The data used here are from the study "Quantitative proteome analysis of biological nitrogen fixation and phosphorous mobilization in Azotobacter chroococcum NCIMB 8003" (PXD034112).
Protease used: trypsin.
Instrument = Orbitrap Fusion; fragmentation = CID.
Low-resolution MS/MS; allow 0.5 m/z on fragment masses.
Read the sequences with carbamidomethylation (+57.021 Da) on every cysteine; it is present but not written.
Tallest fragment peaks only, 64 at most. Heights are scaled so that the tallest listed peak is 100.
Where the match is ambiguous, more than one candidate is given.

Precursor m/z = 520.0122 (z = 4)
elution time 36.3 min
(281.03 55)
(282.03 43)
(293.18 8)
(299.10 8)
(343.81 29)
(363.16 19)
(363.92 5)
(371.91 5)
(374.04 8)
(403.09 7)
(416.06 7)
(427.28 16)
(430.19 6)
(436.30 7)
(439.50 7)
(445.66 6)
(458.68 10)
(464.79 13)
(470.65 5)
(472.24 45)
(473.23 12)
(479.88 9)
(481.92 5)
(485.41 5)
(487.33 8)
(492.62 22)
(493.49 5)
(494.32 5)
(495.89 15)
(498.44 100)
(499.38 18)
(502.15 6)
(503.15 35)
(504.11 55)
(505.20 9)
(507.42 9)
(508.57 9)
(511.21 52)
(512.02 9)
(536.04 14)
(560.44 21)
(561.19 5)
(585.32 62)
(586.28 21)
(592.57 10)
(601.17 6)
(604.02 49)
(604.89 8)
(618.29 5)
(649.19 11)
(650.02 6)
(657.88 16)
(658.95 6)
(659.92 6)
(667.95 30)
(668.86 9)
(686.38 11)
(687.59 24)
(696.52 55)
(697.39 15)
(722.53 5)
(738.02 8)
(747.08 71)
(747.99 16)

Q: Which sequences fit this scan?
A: RDEAITGQSEMLKAEENR (0.99)

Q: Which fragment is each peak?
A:
- 343.81: b6++
- 374.04: y9+++ or y6++
- 464.79: y12+++
- 472.24: b4
- 473.23: b4 isotope
- 479.88: b9++
- 495.89: y8++
- 498.44: y13+++
- 511.21: b14+++
- 560.44: y9++
- 585.32: b5
- 586.28: b5 isotope
- 604.02: y10++
- 618.29: y5
- 667.95: y11++
- 686.38: b6
- 696.52: y12++
- 747.08: y13++

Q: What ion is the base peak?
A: It is y13+++ at m/z 498.44: the last 13 residues (TGQSEMLKAEENR), charge 3+.

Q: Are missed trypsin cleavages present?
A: Yes; the enzyme missed 2, after R1 and K13.

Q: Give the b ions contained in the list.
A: b4, b5, b6, b9 and b14.